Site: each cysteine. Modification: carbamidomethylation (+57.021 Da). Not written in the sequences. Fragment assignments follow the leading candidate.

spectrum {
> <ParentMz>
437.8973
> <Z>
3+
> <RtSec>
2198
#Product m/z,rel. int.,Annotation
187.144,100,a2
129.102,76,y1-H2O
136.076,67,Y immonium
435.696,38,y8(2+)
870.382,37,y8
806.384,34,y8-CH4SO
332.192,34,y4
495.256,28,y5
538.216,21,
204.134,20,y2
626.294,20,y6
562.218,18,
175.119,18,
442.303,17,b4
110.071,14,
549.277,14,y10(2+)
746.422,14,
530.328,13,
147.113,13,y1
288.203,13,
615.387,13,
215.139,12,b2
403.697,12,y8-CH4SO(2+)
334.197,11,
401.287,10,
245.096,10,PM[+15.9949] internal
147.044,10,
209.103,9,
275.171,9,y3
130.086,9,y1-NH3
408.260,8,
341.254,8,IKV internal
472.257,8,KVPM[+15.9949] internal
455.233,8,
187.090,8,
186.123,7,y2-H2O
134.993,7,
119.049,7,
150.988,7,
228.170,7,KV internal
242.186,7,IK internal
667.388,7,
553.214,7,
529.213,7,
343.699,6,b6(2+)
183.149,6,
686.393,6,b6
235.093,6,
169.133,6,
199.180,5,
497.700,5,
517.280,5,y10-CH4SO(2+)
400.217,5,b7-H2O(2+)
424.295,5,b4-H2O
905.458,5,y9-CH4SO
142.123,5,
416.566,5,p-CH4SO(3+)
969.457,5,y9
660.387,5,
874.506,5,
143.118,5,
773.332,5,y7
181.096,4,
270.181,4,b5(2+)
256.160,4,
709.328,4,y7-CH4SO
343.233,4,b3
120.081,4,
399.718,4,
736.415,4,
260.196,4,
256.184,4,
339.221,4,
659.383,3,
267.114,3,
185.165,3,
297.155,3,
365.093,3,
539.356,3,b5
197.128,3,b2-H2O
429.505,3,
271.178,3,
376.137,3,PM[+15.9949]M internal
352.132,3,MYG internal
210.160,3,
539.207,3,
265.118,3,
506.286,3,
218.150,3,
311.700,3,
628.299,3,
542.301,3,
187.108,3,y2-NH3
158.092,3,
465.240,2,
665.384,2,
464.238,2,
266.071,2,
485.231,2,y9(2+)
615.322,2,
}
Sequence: TIKVPM[+15.9949]MYGAGK
Estimated confidence: 0.99
Molecular formula: C58H98N14O16S2; Calculated monoisotopic mass: 1310.6727 Da; Precursor error: -2.0 ppm; Backbone bonds with an ion: 10 of 11; Protein match: Protein Z-dependent protease inhibitor (SERPINA10, Q9UK55); Position in protein: 263-274; Protein's organism: Homo sapiens

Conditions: The analysed material came from Homo sapiens. Protease: trypsin. Fragmented using HCD.